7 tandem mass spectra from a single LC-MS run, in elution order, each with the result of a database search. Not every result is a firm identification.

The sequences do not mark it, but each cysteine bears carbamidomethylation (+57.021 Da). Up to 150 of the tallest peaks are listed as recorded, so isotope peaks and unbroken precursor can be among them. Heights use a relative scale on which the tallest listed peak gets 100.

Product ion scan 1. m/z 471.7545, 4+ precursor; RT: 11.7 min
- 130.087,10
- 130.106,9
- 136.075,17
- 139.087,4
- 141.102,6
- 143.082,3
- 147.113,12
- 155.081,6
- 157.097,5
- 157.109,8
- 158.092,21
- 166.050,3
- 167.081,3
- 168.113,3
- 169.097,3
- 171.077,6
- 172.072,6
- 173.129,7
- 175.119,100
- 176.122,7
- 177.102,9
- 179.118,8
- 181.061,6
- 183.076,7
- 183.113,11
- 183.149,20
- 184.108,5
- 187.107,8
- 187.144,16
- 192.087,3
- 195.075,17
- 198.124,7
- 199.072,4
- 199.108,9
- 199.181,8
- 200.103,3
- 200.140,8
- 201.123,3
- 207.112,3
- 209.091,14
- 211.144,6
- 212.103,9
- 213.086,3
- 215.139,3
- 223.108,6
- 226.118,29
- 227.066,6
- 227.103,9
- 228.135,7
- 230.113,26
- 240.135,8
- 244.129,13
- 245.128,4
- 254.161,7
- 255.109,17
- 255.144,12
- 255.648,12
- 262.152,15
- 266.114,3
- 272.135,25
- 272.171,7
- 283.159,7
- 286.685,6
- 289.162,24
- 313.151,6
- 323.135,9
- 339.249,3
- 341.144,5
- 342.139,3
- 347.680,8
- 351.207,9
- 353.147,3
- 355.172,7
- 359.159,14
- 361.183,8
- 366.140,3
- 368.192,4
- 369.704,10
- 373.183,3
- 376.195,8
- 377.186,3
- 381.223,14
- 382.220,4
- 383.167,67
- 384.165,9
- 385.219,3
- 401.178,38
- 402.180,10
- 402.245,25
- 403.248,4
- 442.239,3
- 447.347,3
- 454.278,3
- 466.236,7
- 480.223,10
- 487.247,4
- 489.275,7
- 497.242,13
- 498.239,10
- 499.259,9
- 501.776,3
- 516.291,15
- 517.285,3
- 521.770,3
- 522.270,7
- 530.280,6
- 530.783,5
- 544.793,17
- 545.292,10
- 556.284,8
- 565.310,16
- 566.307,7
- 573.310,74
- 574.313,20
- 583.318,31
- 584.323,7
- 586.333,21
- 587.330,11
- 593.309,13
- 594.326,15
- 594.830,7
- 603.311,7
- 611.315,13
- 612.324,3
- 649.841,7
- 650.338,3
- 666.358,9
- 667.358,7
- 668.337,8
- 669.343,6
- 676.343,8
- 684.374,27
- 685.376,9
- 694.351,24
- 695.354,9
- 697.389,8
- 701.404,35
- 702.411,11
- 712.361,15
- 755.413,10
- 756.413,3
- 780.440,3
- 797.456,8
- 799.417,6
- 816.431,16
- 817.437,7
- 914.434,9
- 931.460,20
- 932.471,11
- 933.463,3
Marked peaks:
157.11 → y1-18
158.09 → y1-17
172.07 → int. GN
175.12 → y1
176.12 → y1 13C
183.15 → int. PI-28
187.14 → int. IT-28
192.09 → b3-18^2
200.14 → int. NL-28
211.14 → int. PI
215.14 → int. IT
227.07 → b2-18
228.14 → int. NL
244.13 → int. KD
254.16 → int. RP
272.14 → y2-17
289.16 → y2
347.68 → b6-18^2
351.21 → y6^2
359.16 → int. KDD
373.18 → a3
383.17 → b3-18
385.22 → y3-17
401.18 → b3
402.18 → b3 13C
402.25 → y3
403.25 → y3 13C
466.24 → y8^2
480.22 → b4-18
487.25 → int. KDDK
499.26 → y4-17
516.29 → y4
521.77 → y9-17^2
530.28 → y9^2
530.78 → y9^2 13C
556.28 → y5-17
573.31 → y5
574.31 → y5 13C
583.32 → a5
584.32 → a5 13C
593.31 → b5-18
611.32 → b5
676.34 → b12-17^2
684.37 → y6-17
685.38 → y6-17 13C
694.35 → b6-18
695.35 → b6-18 13C
701.40 → y6
702.41 → y6 13C
712.36 → b6
816.43 → y7
817.44 → y7 13C
914.43 → y8-17
931.46 → y8
932.47 → y8 13C
Assignment: EDRPITIKDDKGNLNR
Est. probability: 0.99
Not ruled out: nothing close
Error: +1.5 ppm | Intensity explained: 55% | Protein match: Vacuolar protein sorting-associated protein 28 homolog (VPS28, Q9UK41)

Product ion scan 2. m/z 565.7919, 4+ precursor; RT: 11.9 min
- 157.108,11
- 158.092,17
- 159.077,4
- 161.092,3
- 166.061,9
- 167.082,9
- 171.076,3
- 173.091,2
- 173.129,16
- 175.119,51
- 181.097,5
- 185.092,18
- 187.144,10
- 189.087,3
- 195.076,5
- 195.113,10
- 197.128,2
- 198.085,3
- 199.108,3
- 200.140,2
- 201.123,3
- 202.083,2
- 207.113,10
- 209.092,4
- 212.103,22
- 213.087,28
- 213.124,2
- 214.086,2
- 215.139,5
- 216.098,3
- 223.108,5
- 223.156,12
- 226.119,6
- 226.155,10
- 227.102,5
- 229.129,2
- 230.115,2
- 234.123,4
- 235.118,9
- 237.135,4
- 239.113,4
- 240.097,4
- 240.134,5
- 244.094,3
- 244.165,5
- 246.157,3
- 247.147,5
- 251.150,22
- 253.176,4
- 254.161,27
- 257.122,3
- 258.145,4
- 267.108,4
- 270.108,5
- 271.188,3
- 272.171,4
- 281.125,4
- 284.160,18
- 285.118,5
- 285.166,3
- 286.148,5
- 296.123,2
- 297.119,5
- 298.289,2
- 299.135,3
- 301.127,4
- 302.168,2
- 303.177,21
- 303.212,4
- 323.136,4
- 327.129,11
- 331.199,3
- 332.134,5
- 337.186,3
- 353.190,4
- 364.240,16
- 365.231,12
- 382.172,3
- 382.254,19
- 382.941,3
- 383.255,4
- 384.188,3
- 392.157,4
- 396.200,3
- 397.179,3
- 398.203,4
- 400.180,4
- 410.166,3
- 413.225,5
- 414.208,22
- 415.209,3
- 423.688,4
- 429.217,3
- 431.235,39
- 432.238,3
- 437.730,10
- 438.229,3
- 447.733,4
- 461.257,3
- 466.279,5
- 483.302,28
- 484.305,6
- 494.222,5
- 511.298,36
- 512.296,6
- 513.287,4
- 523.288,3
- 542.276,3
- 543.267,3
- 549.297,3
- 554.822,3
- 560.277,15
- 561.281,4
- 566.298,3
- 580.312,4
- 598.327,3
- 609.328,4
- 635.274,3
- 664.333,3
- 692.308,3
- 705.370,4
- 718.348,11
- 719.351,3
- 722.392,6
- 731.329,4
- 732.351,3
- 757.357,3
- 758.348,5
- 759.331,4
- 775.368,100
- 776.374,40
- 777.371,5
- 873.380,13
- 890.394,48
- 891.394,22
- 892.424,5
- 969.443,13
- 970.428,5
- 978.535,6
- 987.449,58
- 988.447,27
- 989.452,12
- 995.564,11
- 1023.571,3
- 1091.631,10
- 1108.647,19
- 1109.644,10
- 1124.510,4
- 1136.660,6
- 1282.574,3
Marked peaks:
157.11 → y1-18
158.09 → y1-17
159.08 → int. GT
161.09 → int. ST-28
171.08 → int. ST-18
175.12 → y1
185.09 → int. PN[+0.9840]-28
187.14 → int. TI-28
189.09 → int. ST
197.13 → int. TI-18
198.09 → int. GGT-18
199.11 → int. EP-28
202.08 → int. NS
209.09 → int. EP-18
212.10 → int. PN
213.09 → int. PN[+0.9840]
215.14 → int. TI
216.10 → int. GGT
223.16 → int. LH-28
226.16 → int. PK
227.10 → int. EP
229.13 → y2-17
235.12 → int. HP
237.14 → b2-17
240.13 → int. KE-18
246.16 → y2
247.15 → b4-18^2
251.15 → int. LH
254.16 → b2
257.12 → int. QGA
258.15 → int. KE
270.11 → int. PN[+0.9840]G
281.13 → int. PNS-18
284.16 → int. STI-18
285.17 → y3-18
286.15 → y3-17
299.14 → int. PNS
302.17 → int. STI
303.18 → y3
327.13 → int. PN[+0.9840]GG
353.19 → b6-17^2
365.23 → b3-17
382.25 → b3
383.26 → b3 13C
400.18 → int. PNST
413.23 → y4-18
414.21 → y4-17
415.21 → y4-17 13C
431.24 → y4
432.24 → y4 13C
483.30 → a4
484.31 → a4 13C
494.22 → y10^2
511.30 → b4
512.30 → b4 13C
560.28 → y5
561.28 → y5 13C
705.37 → b6-17
718.35 → y7
719.35 → y7 13C
722.39 → b6
757.36 → y8-18
758.35 → y8-17
775.37 → y8
776.37 → y8 13C
777.37 → y8 13C2
890.39 → y9
891.39 → y9 13C
969.44 → y10-18
970.43 → y10-17
987.45 → y10
988.45 → y10 13C
989.45 → y10 13C2
1124.51 → y11
Assignment: RPKEPNSTILHPN[+0.9840]GGTEQGAR
Est. probability: 0.99
Not ruled out: nothing close
Error: +1.3 ppm | Intensity explained: 72% | Protein match: Plasma membrane ascorbate-dependent reductase CYBRD1 (CYBRD1, Q53TN4)

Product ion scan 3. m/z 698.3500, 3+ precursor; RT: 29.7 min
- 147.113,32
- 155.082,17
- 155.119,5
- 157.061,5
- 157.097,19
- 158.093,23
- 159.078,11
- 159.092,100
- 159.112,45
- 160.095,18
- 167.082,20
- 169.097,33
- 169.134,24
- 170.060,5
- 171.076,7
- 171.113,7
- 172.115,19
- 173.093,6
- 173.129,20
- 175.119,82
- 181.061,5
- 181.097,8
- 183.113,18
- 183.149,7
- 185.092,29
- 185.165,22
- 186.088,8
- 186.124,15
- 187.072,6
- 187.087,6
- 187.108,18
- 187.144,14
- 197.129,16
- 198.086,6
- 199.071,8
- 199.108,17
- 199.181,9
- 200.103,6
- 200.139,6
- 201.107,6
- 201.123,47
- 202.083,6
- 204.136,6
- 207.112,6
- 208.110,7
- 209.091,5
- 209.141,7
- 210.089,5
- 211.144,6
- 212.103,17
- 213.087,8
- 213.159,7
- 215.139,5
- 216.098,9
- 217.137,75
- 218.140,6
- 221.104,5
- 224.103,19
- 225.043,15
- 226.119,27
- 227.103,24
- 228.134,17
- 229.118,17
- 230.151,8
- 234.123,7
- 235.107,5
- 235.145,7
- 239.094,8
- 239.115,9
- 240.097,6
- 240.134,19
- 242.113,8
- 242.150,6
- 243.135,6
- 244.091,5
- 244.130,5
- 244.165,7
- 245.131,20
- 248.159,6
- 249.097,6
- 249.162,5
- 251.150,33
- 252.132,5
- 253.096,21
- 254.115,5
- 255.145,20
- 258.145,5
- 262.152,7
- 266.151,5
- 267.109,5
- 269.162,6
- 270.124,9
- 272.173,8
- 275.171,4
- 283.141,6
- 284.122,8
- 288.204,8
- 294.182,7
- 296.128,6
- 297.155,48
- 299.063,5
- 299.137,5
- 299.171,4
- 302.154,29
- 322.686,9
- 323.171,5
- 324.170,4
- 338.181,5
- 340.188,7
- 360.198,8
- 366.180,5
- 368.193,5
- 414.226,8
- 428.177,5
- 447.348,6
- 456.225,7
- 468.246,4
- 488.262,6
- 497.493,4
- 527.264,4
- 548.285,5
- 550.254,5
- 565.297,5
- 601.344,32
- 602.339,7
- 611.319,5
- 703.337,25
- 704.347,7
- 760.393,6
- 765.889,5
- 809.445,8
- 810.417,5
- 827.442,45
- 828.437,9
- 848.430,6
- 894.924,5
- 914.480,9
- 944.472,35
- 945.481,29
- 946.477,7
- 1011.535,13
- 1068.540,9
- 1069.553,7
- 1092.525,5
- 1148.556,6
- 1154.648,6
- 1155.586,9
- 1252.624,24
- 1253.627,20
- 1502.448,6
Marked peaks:
158.09 → y1-17
159.09 → imm. W
159.11 → a2
160.10 → imm. W 13C
169.10 → b2-18
175.12 → y1
187.11 → b2
224.10 → int. PSG-18
240.13 → int. APA
242.11 → int. PSG
297.16 → int. PAQ
299.17 → int. LQG
340.19 → int. PEL
360.20 → y3
368.19 → int. APAQ
414.23 → y7^2
456.23 → b4-18
468.25 → int. PELQ
488.26 → y4
527.26 → b5-18
601.34 → y5
765.89 → y15-18^2
809.45 → y7-18
810.42 → y16^2
827.44 → y7
914.48 → y8
1011.54 → y9
1068.54 → y10
1155.59 → y11
1252.62 → y12
1253.63 → y12 13C
Assignment: SVWTAPAQPSGPSPELQGQR
Est. probability: 0.99
Not ruled out: nothing close
Error: -2.7 ppm | Intensity explained: 33% | Protein match: Palmitoyltransferase ZDHHC1 (ZDHHC1, Q8WTX9)

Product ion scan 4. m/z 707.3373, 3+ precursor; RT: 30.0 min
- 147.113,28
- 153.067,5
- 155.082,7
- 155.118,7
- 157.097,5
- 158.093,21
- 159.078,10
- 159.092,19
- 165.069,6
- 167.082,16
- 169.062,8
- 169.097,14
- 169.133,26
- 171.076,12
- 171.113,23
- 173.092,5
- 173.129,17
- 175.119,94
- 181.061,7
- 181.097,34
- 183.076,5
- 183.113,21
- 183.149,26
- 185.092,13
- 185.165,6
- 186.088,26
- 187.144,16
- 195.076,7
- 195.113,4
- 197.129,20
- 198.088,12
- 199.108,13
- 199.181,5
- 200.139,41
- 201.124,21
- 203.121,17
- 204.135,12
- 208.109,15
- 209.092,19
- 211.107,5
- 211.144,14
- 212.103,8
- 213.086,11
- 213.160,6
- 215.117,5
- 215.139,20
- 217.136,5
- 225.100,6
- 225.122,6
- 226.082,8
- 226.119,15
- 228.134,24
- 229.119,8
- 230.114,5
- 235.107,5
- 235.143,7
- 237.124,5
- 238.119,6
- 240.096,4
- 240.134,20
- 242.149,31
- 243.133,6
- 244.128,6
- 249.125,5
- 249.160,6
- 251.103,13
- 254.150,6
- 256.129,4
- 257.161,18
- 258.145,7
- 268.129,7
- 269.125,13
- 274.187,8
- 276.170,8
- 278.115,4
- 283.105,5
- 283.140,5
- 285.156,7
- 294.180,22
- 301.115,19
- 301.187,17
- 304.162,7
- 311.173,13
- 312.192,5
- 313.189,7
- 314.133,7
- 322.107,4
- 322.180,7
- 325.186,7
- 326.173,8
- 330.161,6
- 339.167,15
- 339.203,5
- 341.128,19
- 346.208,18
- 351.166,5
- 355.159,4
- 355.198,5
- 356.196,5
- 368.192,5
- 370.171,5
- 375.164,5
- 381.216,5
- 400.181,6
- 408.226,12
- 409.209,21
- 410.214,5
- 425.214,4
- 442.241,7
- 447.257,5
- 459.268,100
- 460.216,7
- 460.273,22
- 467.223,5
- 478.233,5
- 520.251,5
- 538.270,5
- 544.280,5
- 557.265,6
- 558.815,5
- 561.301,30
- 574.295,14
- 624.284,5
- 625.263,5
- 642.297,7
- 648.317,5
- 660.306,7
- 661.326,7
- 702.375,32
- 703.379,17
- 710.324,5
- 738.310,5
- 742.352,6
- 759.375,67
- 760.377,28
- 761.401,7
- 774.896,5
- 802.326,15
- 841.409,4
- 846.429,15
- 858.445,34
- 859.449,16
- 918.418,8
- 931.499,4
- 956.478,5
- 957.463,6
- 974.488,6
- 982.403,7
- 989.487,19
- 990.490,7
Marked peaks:
158.09 → y1-17
175.12 → y1
208.11 → b2-18
209.09 → b2-17
226.12 → b2
257.16 → y2-17
274.19 → y2
285.16 → int. VGQ
294.18 → int. PTI-18
301.12 → int. GQD
312.19 → int. PTI
322.11 → int. SSM[+15.9949]
322.18 → b3-17
339.20 → b3
400.18 → int. VGQD
408.23 → b4-18
409.21 → b4-17
410.21 → b4-17 13C
442.24 → y4-17
459.27 → y4
460.27 → y4 13C
557.27 → y5-17
574.30 → y5
642.30 → b6-18
660.31 → b6
742.35 → y7-17
759.38 → y7
760.38 → y7 13C
802.33 → b7-18
841.41 → y8-17
858.45 → y8
859.45 → y8 13C
989.49 → y9
990.49 → y9 13C
Assignment: QPLSSM[+15.9949]CPTIMVGQDGQVR
Est. probability: 0.99
Not ruled out: nothing close
Error: +1.9 ppm | Intensity explained: 36%

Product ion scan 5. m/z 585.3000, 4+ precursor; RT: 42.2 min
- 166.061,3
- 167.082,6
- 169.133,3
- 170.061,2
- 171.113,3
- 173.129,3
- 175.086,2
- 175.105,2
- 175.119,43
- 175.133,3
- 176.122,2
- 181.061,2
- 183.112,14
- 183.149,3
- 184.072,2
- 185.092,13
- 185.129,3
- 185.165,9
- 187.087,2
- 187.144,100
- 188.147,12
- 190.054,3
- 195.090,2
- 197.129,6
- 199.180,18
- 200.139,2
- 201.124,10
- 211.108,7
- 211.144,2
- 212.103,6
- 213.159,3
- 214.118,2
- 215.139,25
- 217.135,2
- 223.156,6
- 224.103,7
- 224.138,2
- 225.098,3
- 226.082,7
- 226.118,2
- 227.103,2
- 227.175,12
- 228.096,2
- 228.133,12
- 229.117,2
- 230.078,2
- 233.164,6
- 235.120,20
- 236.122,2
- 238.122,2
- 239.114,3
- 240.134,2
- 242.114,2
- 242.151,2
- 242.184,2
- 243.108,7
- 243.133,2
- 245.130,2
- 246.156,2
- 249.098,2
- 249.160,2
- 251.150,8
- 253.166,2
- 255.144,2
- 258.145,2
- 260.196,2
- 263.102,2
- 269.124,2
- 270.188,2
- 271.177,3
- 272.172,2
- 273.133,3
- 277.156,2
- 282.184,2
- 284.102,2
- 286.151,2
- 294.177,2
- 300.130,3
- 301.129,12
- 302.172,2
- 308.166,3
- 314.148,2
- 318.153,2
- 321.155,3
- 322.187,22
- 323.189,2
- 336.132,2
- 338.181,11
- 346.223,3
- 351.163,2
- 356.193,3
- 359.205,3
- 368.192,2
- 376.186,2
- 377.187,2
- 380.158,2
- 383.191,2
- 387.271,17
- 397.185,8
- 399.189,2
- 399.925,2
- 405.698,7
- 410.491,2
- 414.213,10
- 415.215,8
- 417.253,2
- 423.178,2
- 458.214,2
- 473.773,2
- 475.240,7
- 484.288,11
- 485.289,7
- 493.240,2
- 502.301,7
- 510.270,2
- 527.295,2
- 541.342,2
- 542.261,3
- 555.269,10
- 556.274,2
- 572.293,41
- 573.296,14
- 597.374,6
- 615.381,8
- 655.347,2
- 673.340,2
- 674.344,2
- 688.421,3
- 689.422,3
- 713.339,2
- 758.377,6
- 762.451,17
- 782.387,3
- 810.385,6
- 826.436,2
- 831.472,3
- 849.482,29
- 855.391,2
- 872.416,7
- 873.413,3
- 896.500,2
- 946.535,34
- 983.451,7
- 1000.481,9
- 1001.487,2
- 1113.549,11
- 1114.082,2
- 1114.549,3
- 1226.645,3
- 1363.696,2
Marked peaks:
175.12 → y1
176.12 → y1 13C
187.14 → a2
188.15 → a2 13C
197.13 → b2-18
215.14 → b2
224.10 → int. SPG-18
238.12 → y3^2
242.11 → int. SPG
302.17 → b3
321.16 → y2-17
338.18 → y2
356.19 → int. IQN
414.21 → int. LYH
458.21 → y3-17
475.24 → y3
527.30 → int. LYHL
555.27 → y4-17
556.27 → y4-17 13C
572.29 → y4
573.30 → y4 13C
758.38 → y5
782.39 → b14-17^2
855.39 → y6-17
872.42 → y6
873.41 → y6 13C
983.45 → y7-17
1000.48 → y7
1001.49 → y7 13C
1113.55 → y8
1114.55 → y8 13C
1226.65 → y9
1363.70 → y10
Assignment: TLSPGN[+0.9840]QLYHLIQNWPHYR
Est. probability: 0.60
Not ruled out: TLSPGNQ[+0.9840]LYHLIQNWPHYR 0.25; TLSPGNQLYHLIQNWPHYR isolated at M+1 0.10
Protein match: Peptidoglycan recognition protein 1 (PGLYRP1, O75594)

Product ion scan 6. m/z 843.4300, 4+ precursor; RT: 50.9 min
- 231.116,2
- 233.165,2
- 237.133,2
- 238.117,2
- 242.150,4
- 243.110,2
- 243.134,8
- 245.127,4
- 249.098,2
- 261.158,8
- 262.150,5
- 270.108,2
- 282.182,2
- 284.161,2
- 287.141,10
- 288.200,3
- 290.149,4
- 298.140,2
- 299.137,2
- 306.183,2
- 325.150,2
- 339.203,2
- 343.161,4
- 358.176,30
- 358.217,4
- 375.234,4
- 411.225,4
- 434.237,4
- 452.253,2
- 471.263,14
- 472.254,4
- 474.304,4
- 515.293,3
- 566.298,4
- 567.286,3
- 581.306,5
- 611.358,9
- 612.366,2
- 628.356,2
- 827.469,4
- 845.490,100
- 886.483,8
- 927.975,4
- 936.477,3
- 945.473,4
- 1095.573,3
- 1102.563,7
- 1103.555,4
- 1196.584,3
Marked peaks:
242.15 → b2
245.13 → y2-17
262.15 → y2
306.18 → y5^2
343.16 → int. IDN
375.23 → y3
452.25 → b4-18
474.30 → y4
566.30 → b5-18
611.36 → y5
612.37 → y5 13C
886.48 → y7
927.98 → y16-17^2
936.48 → y16^2
1102.56 → y9
Assignment: QLIDNILEESDIDRDGTINLSEFQHVISR isolated at M+1
Est. probability: 0.90
Not ruled out: nothing close
Intensity explained: 21% | Protein match: Calcium and integrin-binding protein 1 (CIB1, Q99828)

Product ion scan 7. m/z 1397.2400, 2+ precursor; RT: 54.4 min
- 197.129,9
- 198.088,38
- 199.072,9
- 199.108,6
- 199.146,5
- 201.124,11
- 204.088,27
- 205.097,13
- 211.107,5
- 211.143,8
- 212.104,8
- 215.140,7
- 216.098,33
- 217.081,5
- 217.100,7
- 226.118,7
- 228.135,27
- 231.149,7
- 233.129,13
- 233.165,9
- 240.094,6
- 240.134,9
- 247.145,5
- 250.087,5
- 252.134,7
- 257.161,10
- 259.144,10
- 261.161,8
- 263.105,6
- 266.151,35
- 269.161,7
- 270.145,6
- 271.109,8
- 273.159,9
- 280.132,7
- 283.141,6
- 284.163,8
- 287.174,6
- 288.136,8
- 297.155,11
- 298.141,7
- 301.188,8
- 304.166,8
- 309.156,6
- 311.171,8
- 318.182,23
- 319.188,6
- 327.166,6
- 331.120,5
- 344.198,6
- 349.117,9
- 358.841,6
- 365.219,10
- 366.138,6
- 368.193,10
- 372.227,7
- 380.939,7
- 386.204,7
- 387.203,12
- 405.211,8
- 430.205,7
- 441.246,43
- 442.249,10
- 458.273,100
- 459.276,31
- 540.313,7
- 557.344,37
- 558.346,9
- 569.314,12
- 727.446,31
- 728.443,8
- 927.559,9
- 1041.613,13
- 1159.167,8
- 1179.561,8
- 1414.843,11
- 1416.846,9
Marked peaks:
205.10 → b2
257.16 → y2-17
266.15 → int. VPS-18
284.16 → int. VPS
318.18 → b3
319.19 → b3 13C
344.20 → y3-17
441.25 → y4-17
442.25 → y4-17 13C
458.27 → y4
459.28 → y4 13C
540.31 → y5-17
557.34 → y5
558.35 → y5 13C
727.45 → y7
927.56 → y9
1041.61 → y10
1414.84 → y13
Assignment: FGLN[+0.9840]TVLTTDNSDLFINSIGIVPSVR
Est. probability: 0.45
Not ruled out: FGLNTVLTTDN[+0.9840]SDLFINSIGIVPSVR 0.30; FGLNTVLTTDNSDLFINSIGIVPSVR isolated at M+1 0.10
Protein match: Prenylcysteine oxidase 1 (PCYOX1, Q9UHG3)

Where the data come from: The sample material stems from Homo sapiens. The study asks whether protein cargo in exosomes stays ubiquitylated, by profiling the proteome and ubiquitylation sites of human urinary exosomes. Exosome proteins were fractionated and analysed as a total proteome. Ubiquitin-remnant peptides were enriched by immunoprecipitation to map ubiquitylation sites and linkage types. Urinary exosomes isolated from human urine; proteins digested, peptides fractionated for deep proteome analysis; ubiquitin-remnant (K-GG) peptides enriched by immunoprecipitation; LC-MS/MS on Q Exactive. The sample: material: urinary exosomes. The digestion used trypsin. Fragmentation type: HCD.